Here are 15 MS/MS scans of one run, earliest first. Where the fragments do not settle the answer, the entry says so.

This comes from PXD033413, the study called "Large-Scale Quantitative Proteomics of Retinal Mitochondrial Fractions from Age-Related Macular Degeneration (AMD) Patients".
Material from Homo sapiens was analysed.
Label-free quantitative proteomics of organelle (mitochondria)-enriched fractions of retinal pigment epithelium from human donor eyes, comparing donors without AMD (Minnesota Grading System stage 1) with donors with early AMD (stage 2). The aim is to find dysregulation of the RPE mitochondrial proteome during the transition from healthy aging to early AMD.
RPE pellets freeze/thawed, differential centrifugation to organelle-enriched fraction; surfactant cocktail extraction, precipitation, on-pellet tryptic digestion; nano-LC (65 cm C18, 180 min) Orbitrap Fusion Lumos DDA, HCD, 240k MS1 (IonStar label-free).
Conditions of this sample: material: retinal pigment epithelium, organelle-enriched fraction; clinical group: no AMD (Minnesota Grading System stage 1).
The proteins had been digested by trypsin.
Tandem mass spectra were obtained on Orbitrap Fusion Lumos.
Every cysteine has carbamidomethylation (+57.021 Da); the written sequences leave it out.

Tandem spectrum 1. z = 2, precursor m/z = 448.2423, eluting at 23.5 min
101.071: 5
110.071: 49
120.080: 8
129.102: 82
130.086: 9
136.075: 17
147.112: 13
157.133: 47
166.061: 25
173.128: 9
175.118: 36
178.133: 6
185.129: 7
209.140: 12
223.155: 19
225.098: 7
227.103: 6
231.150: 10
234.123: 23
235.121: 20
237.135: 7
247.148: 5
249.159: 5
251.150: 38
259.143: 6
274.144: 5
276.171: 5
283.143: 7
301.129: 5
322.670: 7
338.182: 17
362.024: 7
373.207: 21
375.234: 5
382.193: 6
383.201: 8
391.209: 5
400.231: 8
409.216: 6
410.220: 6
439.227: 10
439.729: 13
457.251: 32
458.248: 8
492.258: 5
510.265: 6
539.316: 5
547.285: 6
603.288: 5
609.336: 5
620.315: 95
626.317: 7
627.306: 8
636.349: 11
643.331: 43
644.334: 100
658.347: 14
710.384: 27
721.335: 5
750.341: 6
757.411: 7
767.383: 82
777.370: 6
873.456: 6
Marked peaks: 620.315 (y(5)); 767.383 (y(6)); 175.118 (y(1)); 457.251 (y(4)); 136.075 (imm. Y); 439.729 (precursor-NH3++); 120.080 (imm. F); 400.231 (y(3)); 383.201 (y(3)-NH3); 259.143 (b(2)-NH3); 276.171 (b(2)); 603.288 (y(5)-NH3); 101.071 (imm. Q)
Possible sequences: {"KFYGPQR": "99%"}
Species: Homo sapiens
Observed mass: 894.470 Da
Probably co-isolated: AITVHPEK (2+, m/z 447.75): 147.112 (y(1)); 185.129 (b(2)); 373.207 (y(3)); 510.265 (y(4)); 609.336 (y(5)); 710.384 (y(6))

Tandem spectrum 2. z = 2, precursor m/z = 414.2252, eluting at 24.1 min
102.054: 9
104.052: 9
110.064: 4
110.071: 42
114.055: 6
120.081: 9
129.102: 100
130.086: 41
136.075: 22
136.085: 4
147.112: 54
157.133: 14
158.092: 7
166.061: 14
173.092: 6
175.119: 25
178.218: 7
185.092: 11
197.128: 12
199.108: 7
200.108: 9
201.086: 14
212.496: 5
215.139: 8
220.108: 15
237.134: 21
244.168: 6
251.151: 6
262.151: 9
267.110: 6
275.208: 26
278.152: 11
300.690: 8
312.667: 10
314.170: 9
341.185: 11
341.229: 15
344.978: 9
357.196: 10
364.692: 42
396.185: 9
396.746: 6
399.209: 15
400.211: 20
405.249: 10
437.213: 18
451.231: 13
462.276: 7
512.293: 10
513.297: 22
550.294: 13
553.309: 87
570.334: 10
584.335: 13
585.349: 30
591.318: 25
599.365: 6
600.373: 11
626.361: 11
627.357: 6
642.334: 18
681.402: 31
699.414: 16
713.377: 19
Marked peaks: 129.102 (y(1)-H2O); 147.112 (y(1)); 364.692 (y(6)++); 110.071 (imm. H); 130.086 (y(1)-NH3); 591.318 (y(5)); 237.134 (b(2)); 437.213 (b(4)); 550.294 (b(5)); 451.231 (int. HEAL); 278.152 (y(2)); 102.054 (imm. E); 104.052 (imm. M); 314.170 (int. EAL); 462.276 (y(4))
Possible sequences: {"VHEALMK": "99%"}
Species: Homo sapiens
Observed mass: 826.436 Da

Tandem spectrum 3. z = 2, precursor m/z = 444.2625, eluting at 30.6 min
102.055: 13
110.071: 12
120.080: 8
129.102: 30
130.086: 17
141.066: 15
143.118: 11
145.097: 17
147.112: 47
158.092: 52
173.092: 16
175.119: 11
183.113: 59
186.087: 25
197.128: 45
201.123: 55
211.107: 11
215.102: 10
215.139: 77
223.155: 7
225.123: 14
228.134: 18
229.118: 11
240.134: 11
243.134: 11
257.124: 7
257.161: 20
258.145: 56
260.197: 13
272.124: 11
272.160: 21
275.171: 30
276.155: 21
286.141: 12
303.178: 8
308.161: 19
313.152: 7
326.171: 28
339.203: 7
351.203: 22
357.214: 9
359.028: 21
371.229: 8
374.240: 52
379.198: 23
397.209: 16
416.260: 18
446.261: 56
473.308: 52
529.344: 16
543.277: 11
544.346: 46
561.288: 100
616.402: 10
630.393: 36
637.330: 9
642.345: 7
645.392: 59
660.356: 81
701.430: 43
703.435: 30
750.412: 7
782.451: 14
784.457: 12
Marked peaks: 215.139 (a(2)); 645.392 (y(6)); 258.145 (y(2)-NH3); 473.308 (y(4)); 374.240 (y(3)); 147.112 (y(1)); 544.346 (y(5)); 275.171 (y(2)); 129.102 (y(1)-H2O); 326.171 (b(3)-H2O); 272.160 (int. TAV); 257.161 (y(2)-H2O); 130.086 (y(1)-NH3); 397.209 (b(4)-H2O); 225.123 (b(2)-H2O); 102.055 (a(1)); 243.134 (b(2)); 357.214 (y(3)-NH3); 371.229 (y(7)-NH3++)
Possible sequences: {"ELTAVVQK": "90%"}
Observed mass: 886.510 Da

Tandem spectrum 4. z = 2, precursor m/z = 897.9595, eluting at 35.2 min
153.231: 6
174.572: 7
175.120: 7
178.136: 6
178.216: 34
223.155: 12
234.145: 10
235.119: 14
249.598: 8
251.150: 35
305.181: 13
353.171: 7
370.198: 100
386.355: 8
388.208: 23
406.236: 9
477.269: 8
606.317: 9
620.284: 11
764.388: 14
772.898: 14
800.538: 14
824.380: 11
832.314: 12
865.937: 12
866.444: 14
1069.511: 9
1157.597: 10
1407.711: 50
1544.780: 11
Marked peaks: 370.198 (b(3)-H2O); 1407.711 (y(13)); 251.150 (b(2)); 388.208 (b(3)); 764.388 (y(14)-NH3++); 772.898 (y(14)++); 235.119 (int. HP); 305.181 (y(3)); 223.155 (a(2)); 1544.780 (y(14)); 234.145 (y(2)); 606.317 (y(6)); 1069.511 (y(10)); 406.236 (y(4)); 477.269 (y(5))
Possible sequences: {"HLHPIQTSFQEATASK": "99%"}
Species: Homo sapiens
Observed mass: 1793.904 Da

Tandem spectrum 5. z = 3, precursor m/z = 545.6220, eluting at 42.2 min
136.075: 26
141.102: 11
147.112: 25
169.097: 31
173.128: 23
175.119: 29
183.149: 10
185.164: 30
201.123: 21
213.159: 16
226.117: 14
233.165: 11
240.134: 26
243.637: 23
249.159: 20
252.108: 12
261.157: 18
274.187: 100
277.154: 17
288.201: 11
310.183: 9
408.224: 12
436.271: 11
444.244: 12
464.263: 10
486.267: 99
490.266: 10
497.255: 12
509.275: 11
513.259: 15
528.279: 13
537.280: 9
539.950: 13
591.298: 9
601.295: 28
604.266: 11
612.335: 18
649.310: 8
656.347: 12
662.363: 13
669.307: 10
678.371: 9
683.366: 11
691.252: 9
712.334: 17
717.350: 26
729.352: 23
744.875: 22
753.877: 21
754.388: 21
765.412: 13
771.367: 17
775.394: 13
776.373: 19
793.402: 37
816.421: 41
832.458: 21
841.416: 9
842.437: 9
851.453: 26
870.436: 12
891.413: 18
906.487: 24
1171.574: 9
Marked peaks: 147.112 (y(1)); 744.875 (b(13)++); 753.877 (y(13)++); 261.157 (y(2)); 771.367 (y(6)); 539.950 (precursor-NH3+++); 765.412 (b(7)); 870.436 (y(7)); 408.224 (y(3)); 656.347 (y(5)); 509.275 (y(4)); 490.266 (b(9)++)
Possible sequences: {"KPISTHTVDFTFNK": "90%"}
Species: Homo sapiens
Observed mass: 1633.844 Da

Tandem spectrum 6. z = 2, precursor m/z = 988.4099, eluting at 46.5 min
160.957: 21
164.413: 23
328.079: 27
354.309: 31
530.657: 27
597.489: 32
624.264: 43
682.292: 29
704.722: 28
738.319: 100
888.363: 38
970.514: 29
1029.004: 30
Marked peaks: 624.264 (b(5))
Possible sequences: {"TPYFDAGASCTEQEM[Oxidation]PR": "60%"}
Observed mass: 1974.805 Da

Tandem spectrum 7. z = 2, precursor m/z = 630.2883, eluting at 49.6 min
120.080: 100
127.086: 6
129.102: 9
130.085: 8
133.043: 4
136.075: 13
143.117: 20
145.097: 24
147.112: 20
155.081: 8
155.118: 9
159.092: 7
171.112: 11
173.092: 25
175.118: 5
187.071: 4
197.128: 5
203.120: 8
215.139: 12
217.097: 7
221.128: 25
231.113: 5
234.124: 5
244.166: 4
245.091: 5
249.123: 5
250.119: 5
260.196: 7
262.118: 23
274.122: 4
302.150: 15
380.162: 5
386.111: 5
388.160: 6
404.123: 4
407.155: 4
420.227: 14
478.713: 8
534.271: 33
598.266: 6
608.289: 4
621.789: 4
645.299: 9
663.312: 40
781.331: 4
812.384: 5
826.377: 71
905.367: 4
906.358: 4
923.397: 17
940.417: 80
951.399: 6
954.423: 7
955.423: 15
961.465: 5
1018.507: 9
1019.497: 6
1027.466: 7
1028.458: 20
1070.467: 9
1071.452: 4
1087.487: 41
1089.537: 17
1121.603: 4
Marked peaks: 120.080 (imm. F); 940.417 (y(7)); 826.377 (y(6)); 1087.487 (y(8)); 663.312 (y(5)); 534.271 (y(4)); 173.092 (b(2)); 221.128 (int. TF-CO); 145.097 (a(2)); 262.118 (int. FN); 147.112 (y(1)); 923.397 (y(7)-NH3); 302.150 (b(3)-H2O); 420.227 (y(3)); 136.075 (imm. Y); 129.102 (y(1)-H2O); 645.299 (y(5)-H2O); 1070.467 (y(8)-NH3); 155.081 (b(2)-H2O); 130.085 (y(1)-NH3); 260.196 (y(2)); 231.113 (int. TF-H2O); 234.124 (int. FN-CO); 249.123 (int. TF); 386.111 (int. ENC-H2O); 133.043 (imm. C(cam)); 404.123 (int. ENC); 407.155 (int. NYE); 274.122 (int. CL)
Possible sequences: {"ATFNYENCLK": "99%"}
Species: Homo sapiens
Observed mass: 1258.562 Da

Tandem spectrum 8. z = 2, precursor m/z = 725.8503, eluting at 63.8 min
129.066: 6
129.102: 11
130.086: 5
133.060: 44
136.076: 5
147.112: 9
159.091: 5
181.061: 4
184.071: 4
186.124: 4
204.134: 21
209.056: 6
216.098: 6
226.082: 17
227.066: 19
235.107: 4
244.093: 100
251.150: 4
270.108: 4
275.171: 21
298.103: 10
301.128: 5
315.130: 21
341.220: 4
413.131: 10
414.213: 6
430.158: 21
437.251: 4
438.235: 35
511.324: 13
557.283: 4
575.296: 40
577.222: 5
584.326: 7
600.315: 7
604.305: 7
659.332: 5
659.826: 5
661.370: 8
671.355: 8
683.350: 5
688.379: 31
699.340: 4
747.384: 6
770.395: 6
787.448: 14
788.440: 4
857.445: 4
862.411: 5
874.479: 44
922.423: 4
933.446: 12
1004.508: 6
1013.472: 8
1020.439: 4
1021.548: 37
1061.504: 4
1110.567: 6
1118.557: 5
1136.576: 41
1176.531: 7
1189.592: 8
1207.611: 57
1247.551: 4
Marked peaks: 244.093 (b(2)); 1207.611 (y(11)); 874.479 (y(8)); 1136.576 (y(10)); 575.296 (y(5)); 1021.548 (y(9)); 438.235 (y(4)); 688.379 (y(6)); 204.134 (y(2)); 275.171 (y(3)); 430.158 (b(4)); 315.130 (b(3)); 227.066 (b(2)-NH3); 226.082 (b(2)-H2O); 787.448 (y(7)); 129.102 (y(1)-H2O); 298.103 (b(3)-NH3); 413.131 (b(4)-NH3); 147.112 (y(1)); 1013.472 (b(9)); 671.355 (y(6)-NH3); 1189.592 (y(11)-H2O); 1176.531 (b(10)); 604.305 (y(11)++); 129.066 (int. AG); 414.213 (int. LHY); 216.098 (a(2)); 301.128 (int. HY); 659.826 (y(12)-NH3++); 136.076 (imm. Y); 659.332 (y(12)-H2O++); 577.222 (b(5)); 130.086 (y(1)-NH3); 1118.557 (y(10)-H2O); 235.107 (int. FS); 437.251 (int. SVLH); 251.150 (int. LH); 857.445 (y(8)-NH3); 186.124 (y(2)-H2O)
Possible sequences: {"DQADFSVLHYAGK": "99%"}
Species: Homo sapiens
Observed mass: 1449.686 Da

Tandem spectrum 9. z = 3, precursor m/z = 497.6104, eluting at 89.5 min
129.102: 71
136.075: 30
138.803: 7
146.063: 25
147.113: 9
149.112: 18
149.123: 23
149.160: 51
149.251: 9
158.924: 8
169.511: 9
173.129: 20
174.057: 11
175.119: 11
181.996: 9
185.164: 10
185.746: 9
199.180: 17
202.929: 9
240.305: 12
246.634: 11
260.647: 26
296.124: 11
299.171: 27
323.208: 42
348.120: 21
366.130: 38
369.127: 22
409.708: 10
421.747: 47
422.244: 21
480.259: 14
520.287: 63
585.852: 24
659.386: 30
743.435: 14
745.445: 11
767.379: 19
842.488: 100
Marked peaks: 842.488 (y(7)); 520.287 (y(4)); 421.747 (y(7)++); 323.208 (int. KPP); 659.386 (y(11)++); 260.647 (y(4)++); 146.063 (a(1)); 585.852 (y(10)++); 174.057 (b(1)); 175.119 (y(1))
Possible sequences: {"[Acetyl]-MFSLKPPKPTFR": "99%"}
Species: Homo sapiens
Observed mass: 1489.809 Da

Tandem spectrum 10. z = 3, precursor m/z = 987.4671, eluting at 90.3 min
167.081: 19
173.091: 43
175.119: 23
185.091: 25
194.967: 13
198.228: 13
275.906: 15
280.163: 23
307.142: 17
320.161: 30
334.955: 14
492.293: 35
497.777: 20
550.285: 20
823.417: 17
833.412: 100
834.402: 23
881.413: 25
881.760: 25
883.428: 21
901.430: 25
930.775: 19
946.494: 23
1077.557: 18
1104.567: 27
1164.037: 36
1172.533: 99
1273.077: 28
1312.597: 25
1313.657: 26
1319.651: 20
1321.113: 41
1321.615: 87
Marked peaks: 833.412 (y(7)); 1172.533 (y(21)++); 1321.615 (y(24)++ isotope); 173.091 (b(2)); 1321.113 (y(24)++); 1164.037 (y(21)-NH3++); 492.293 (y(4)); 320.161 (b(3)); 1104.567 (y(10)); 185.091 (int. PS); 1312.597 (y(24)-NH3++); 175.119 (y(1)); 946.494 (y(8)); 1319.651 (y(12)); 167.081 (int. PS-H2O); 823.417 (y(15)-H2O++)
Possible sequences: {"TAFPSLPDTDDHKTDNTGTLPEDVAFR": "90%"}
Species: Homo sapiens
Observed mass: 2959.379 Da

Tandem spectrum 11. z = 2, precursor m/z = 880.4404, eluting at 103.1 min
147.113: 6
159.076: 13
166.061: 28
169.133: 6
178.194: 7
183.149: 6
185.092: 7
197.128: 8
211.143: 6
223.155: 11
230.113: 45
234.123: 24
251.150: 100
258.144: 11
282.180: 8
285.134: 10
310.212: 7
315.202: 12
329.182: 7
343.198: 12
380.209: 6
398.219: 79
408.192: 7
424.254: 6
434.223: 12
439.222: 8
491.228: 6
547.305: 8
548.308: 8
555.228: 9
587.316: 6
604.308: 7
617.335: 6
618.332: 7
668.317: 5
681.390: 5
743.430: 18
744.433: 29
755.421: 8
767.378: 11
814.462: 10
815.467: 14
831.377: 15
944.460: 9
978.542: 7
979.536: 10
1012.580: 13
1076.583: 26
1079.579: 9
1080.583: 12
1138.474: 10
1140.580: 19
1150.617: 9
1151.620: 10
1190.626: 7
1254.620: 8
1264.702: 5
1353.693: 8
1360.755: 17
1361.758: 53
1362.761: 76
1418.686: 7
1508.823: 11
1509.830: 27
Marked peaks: 230.113 (b(3)); 1076.583 (y(9)-CH4SO); 1140.580 (y(9)); 831.377 (y(6)); 159.076 (b(2)); 343.198 (b(4)); 315.202 (a(4)); 767.378 (y(6)-CH4SO); 979.536 (y(8)-CH4SO); 555.228 (y(4)); 944.460 (y(7)); 1353.693 (y(11)-CH4SO); 1254.620 (y(10)); 1190.626 (y(10)-CH4SO); 408.192 (y(3)); 147.113 (y(1)); 491.228 (y(4)-CH4SO); 668.317 (y(5))
Possible sequences: {"SAAIYNPVIYIM[Oxidation]M[Oxidation]NK": "99%"}
Species: Homo sapiens
Observed mass: 1758.866 Da
Probably co-isolated: IHFPLATYAPVISAEK (2+, m/z 878.98): 251.150 (b(2)); 398.219 (b(3)); 434.223 (y(4)); 547.305 (y(5)); 743.430 (y(7)); 814.462 (y(8))

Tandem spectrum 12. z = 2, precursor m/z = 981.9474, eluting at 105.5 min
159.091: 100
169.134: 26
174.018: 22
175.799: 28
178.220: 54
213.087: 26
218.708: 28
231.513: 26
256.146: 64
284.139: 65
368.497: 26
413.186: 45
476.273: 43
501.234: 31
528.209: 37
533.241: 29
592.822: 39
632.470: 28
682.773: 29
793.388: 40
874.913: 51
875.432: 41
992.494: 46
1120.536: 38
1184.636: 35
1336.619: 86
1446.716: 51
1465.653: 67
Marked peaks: 159.091 (imm. W); 1336.619 (y(11)); 1465.653 (y(12)); 874.913 (y(14)++); 992.494 (y(8)); 476.273 (y(4)); 793.388 (y(6)); 1120.536 (y(9)); 528.209 (int. DPWE)
Possible sequences: {"VDPWESEQAQWMETVK": "90%"}
Species: Homo sapiens
Observed mass: 1961.880 Da

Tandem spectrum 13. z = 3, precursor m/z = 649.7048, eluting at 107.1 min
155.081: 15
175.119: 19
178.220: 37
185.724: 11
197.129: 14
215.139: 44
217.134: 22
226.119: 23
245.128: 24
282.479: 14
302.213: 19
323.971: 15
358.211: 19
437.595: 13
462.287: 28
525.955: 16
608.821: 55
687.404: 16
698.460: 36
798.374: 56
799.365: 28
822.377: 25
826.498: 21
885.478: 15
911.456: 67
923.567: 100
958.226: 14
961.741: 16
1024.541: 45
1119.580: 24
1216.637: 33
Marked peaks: 923.567 (y(9)); 911.456 (b(9)); 798.374 (b(8)); 1024.541 (b(10)); 698.460 (y(6)); 462.287 (y(9)++); 226.119 (int. PGA); 175.119 (y(1)); 358.211 (y(3)-NH3); 155.081 (int. PG)
Possible sequences: {"SPRPTGSDLLPGAPILSLR": "90%"}
Species: Homo sapiens
Observed mass: 1946.093 Da

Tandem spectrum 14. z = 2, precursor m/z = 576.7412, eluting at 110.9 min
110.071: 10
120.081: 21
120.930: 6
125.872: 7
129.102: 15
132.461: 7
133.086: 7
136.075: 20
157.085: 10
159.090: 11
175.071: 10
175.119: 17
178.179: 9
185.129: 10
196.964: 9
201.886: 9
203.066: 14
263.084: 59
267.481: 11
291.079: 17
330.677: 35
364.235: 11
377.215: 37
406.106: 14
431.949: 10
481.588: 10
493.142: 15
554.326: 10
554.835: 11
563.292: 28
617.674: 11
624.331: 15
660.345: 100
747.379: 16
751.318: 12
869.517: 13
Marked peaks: 660.345 (y(6)); 330.677 (y(6)++); 175.119 (y(1)); 747.379 (y(7)); 493.142 (b(4)); 406.106 (b(3))
Possible sequences: {"[Gln->pyro-Glu]-QM[Oxidation]M[Oxidation]SATAQNR": "90%"}
Species: Homo sapiens
Observed mass: 1151.468 Da

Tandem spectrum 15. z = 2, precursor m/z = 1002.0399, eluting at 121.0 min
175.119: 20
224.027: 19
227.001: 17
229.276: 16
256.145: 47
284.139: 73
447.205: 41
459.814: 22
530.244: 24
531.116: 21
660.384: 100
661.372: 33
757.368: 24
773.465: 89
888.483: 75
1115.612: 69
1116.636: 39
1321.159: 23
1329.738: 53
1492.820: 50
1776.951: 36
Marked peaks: 660.384 (y(5)); 773.465 (y(6)); 888.483 (y(7)); 284.139 (int. PW); 1115.612 (y(9)); 1329.738 (y(11)); 1492.820 (y(12)); 256.145 (int. PW-CO); 447.205 (int. PWY); 757.368 (b(7)-H2O); 175.119 (y(1))
Possible sequences: {"GAVPWYTINLDLPPYKR": "90%"}
Species: Homo sapiens
Observed mass: 2002.065 Da